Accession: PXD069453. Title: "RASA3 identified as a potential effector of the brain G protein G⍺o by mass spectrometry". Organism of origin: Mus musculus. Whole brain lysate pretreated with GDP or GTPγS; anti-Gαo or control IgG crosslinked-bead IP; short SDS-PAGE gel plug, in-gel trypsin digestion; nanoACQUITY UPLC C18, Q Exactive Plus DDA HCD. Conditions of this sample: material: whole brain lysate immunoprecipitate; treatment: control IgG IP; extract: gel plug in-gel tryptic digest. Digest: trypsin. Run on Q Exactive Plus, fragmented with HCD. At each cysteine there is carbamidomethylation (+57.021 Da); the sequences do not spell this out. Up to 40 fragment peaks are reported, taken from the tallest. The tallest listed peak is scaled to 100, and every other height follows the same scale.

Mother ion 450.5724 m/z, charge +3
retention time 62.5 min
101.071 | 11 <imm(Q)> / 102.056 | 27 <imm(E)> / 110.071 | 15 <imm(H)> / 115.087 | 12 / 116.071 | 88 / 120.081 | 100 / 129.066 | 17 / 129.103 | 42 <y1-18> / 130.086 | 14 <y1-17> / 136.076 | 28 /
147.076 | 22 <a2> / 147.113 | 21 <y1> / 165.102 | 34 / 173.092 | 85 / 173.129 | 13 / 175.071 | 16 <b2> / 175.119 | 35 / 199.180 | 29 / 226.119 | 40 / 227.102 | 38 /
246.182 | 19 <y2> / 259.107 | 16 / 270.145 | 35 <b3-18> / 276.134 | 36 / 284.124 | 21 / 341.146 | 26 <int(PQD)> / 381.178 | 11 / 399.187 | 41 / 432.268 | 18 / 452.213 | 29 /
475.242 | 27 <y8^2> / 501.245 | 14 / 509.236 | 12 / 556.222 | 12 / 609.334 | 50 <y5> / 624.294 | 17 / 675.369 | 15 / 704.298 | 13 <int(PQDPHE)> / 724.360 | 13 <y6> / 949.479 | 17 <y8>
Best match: SSIIPQDPHEVK
P(correct): 99%
Mods: none | Molecular formula: C59H96N16O20 | Intensity explained: 33% | Bond coverage: 6 of 11 | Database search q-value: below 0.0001 | Protein match: DmX-like protein 2 (Dmxl2, Q8BPN8) | Residues: 205-216